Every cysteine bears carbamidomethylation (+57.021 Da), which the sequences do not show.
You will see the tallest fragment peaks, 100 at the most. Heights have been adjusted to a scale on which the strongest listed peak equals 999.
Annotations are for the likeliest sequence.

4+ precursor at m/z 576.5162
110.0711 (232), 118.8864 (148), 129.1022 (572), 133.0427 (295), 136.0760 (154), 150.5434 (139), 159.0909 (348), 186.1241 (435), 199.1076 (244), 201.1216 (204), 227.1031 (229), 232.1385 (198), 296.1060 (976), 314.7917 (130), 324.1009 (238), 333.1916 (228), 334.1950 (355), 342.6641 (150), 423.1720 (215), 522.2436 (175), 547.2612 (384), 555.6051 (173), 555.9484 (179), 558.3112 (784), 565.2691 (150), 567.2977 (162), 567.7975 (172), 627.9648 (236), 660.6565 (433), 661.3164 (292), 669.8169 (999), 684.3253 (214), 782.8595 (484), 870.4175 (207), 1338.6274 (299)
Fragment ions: [(232.1385, "y2 +GR"), (547.2612, "y4 +WE"), (684.3253, "y5 +H"), (342.6641, "y5++"), (870.4175, "y6 +W"), (1338.6274, "y10"), (669.8169, "y10++"), (782.8595, "y12++ +PE"), (522.2436, "y12+++"), (660.6565, "y16+++"), (324.1009, "b2 +CY"), (423.1720, "b3 +V"), (133.0427, "a1"), (296.1060, "a2"), (186.1241, "int. GK"), (199.1076, "int. PE-CO"), (227.1031, "int. PE"), (110.0711, "immonium H"), (136.0760, "immonium Y"), (159.0909, "immonium W")]
Sequence: CYVMGKPEPEIEWHWEGR
Confidence: 90%
Molecular formula: C104H147N27O29S2 | Monoisotopic mass: 2302.0299 Da | Intensity explained: 64% | From protein: Obscurin-like protein 1 (OBSL1, O75147) | Observed mass: 2302.036 Da | Order taken from the database: C1-Y2, M4-K6, P7-E8, P9-E12, W15-E16, G17-R18

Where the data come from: The sample analysed here came from Homo sapiens. Sample conditions: material: cell lysate affinity pull-down. Digestion of the proteins employed trypsin. Peptides were fragmented with HCD and the spectra were recorded on Q Exactive Plus.